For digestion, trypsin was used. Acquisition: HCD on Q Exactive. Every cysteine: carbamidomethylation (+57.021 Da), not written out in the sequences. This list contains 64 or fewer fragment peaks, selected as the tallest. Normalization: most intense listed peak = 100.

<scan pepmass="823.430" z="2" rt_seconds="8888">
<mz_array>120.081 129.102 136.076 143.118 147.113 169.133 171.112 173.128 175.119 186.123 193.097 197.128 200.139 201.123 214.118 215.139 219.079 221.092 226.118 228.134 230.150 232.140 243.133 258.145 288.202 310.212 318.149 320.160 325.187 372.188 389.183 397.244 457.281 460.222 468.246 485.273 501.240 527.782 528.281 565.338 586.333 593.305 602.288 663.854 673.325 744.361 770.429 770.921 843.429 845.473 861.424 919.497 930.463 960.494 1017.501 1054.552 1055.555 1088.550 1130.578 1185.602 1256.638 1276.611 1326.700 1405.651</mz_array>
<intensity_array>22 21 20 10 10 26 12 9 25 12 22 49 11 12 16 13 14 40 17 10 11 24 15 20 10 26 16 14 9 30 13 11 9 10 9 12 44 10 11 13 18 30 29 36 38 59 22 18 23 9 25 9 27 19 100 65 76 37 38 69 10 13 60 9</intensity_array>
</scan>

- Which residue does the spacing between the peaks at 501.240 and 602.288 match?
  Gap of 101.048 observed, consistent with residue mass 101.048 for threonine (T).

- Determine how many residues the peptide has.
  A total of 17 residues.

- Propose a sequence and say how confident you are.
  GYVPVISSVAATPGDGR
Certainty: 99%

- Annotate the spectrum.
  y1 = 175.119, y2 = 232.140, y5 = 501.240, y6 = 602.288, y7 = 673.325, y8 = 744.361, y9 = 843.429, y10 = 930.463, y11 = 1017.501, y12 = 1130.578, y14 = 1326.700, y14++ = 663.854, b2 = 221.092, b3 = 320.160, a2 = 193.097, int. SVA = 258.145, int. PVI = 310.212, int. PVIS = 397.244, imm(Y) = 136.076

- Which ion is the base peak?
  m/z 1017.501 = y11; the last 11 residues (SSVAATPGDGR), charge 1+.

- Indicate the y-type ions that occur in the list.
  y1, y2, y5, y6, y7, y8, y9, y10, y11, y12 and y14.

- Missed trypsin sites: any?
  No.

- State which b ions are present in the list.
  b2 and b3.